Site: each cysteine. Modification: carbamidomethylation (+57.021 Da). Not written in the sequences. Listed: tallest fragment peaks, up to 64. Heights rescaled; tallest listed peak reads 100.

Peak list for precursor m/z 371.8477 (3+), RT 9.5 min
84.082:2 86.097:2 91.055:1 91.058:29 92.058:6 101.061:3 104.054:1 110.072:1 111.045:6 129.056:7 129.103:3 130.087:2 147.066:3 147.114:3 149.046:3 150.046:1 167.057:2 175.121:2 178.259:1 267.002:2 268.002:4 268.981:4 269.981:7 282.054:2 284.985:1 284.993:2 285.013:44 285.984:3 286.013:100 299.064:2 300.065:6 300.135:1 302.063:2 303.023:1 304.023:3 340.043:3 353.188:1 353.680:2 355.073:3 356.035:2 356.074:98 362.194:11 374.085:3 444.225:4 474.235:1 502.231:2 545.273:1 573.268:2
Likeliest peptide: SREEAPPGDR
Probability: 90%
Alternatives: nothing close
Modified residues: none | Elemental formula: C44H72N16O18 | Calculated monoisotopic mass: 1112.5210 Da | Mass error: +0.2 ppm | Intensity explained: 3% | Protein: NAD-dependent protein deacetylase sirtuin-7 (SIRT7, Q9NRC8) | Protein positions: 363-372 | Measured neutral mass: 1112.521 Da | Residues whose order the peaks leave open: S1-E4, P7-D9
Annotation: 175.12 = y1 | 444.23 = y4 | 502.23 = b4 | 573.27 = b5

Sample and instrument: Biological source: Homo sapiens. Sample conditions: material: cell lysate affinity pull-down; extract: anti-HA pull-down. Protein digestion was performed with trypsin. Acquisition: HCD on Orbitrap Fusion Lumos.